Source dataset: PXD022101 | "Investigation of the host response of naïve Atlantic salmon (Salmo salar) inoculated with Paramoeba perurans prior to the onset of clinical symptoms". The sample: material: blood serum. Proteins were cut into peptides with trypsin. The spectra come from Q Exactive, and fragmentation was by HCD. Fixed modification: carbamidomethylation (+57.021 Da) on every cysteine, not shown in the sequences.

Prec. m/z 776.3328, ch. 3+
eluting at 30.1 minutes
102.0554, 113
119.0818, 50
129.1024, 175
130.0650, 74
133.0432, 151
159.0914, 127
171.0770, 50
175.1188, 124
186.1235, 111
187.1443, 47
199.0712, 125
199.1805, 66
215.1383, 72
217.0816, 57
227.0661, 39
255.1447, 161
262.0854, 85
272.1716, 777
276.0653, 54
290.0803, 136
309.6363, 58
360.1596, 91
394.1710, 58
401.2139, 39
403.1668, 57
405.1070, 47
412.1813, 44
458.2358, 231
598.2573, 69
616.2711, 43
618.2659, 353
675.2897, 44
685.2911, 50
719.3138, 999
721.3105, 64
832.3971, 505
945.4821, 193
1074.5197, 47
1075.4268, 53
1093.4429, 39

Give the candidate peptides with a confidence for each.
1. EDGKWSSSTDCELITCGEPR 99%

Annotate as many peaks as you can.
a(1) = 102.0554, C(cam) immonium = 133.0432, W immonium = 159.0914, y(1) = 175.1188, internal-GK = 186.1235, internal-IT-CO = 187.1443, internal-IT = 215.1383, a(2) = 217.0816, b(2)-H2O = 227.0661, y(2)-NH3 = 255.1447, internal-TC = 262.0854, y(2) = 272.1716, internal-DC = 276.0653, internal-CE = 290.0803, y(5)++ = 309.6363, y(6)++ = 360.1596, y(3) = 401.2139, internal-CEL = 403.1668, internal-DCE = 405.1070, b(4)-H2O = 412.1813, y(4) = 458.2358, b(5)-H2O = 598.2573, b(5) = 616.2711, y(5) = 618.2659, y(11)++ = 675.2897, b(6)-H2O = 685.2911, y(6) = 719.3138, y(7) = 832.3971, y(8) = 945.4821, y(9) = 1074.5197, b(10)-H2O = 1075.4268, b(10) = 1093.4429

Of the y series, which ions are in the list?
y1, y2, y3, y4, y5, y6, y7, y8, y9 and y11.

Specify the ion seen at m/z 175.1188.
That peak, m/z 175.1188, is y(1): the last residue (R), charge 1+.